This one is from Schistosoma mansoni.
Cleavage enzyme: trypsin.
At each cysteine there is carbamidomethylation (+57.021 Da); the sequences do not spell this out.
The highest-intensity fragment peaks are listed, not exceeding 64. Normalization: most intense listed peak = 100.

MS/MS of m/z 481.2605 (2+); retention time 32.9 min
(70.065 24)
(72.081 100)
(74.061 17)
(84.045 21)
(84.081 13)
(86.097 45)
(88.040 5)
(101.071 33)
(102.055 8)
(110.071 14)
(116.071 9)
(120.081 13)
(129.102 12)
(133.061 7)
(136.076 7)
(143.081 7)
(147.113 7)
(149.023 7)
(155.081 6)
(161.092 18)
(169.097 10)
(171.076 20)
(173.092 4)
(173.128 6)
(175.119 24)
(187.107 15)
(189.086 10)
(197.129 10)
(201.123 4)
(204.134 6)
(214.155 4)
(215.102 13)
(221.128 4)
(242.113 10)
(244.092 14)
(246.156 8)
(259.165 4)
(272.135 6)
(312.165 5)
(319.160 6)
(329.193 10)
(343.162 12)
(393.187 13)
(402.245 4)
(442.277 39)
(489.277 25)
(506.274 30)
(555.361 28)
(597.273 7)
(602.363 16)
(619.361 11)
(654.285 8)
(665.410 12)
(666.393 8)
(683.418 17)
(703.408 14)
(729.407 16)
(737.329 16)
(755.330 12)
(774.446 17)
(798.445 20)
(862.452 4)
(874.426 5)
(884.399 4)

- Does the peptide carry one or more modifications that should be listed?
  Yes - oxidation on M6.

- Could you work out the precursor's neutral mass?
  960.506 Da. Working: subtract the proton mass 1.00728 from the m/z, then multiply by 2.

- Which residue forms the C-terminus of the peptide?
  R = arginine.

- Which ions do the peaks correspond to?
  y1 +R (175.12), y2 +A (246.16), y3 +M(ox) (393.19), y4 +I (506.27), y5 +I (619.36), y7 +DQ (862.45), b2 +VD (215.10), b3 +Q (343.16), y3-CH4SO (329.19), y4-CH4SO (442.28), y5-CH4SO (555.36), y6-CH4SO (683.42), y7-CH4SO (798.45), a2 (187.11), imm(V) (72.08), imm(Q-NH3) (84.05), imm(L/I) (86.10), imm(D) (88.04), imm(Q) (101.07)

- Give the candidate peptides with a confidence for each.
  VDQIIM(ox)AR
Confidence in the match: 90%
Runners-up: none
Likely interfering peptide: TSATLSINR, charge 2, m/z 481.77; its peaks: b2 (189.09), y3 (402.25), y4 (489.28), y5 (602.36), y6 (703.41), y7 (774.45)